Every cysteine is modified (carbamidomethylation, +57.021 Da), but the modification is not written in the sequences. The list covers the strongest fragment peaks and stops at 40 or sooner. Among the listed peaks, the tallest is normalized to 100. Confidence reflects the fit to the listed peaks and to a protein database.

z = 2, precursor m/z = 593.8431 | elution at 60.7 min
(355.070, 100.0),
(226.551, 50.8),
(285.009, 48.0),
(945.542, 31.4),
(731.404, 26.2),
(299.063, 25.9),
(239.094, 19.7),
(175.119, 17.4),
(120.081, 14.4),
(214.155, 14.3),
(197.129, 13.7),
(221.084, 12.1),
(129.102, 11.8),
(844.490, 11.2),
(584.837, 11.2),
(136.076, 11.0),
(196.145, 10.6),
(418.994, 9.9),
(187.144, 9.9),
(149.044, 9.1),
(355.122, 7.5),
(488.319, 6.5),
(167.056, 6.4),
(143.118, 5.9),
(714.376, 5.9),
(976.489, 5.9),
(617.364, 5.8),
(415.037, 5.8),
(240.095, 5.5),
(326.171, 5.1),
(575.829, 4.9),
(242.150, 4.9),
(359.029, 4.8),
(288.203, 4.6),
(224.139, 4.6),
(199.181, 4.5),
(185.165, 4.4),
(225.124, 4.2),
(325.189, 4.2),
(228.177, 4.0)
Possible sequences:
* QLTLNESIIR - 0.50
* QLTLNESILR - 0.50
Mass alone cannot separate the I and L versions.
Observed mass: 1185.672 Da
Assigned peaks for the first candidate: 175.119 -> y1 | 214.155 -> a2 | 224.139 -> b2-H2O | 225.124 -> b2-NH3 | 242.150 -> b2 | 288.203 -> y2 | 325.189 -> b3-H2O | 326.171 -> b3-NH3 | 488.319 -> y4 | 584.837 -> precursor-H2O++ | 617.364 -> y5 | 714.376 -> y6-NH3 | 731.404 -> y6 | 844.490 -> y7 | 945.542 -> y8

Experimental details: Proteins run on SDS-PAGE (short or long migration), excised from a single band, with or without cysteine reduction/alkylation, trypsin digestion; Orbitrap Exploris 480 data-dependent acquisition. The enzyme used for digestion was trypsin. Mass spectrometer Orbitrap Exploris 480, fragmentation HCD.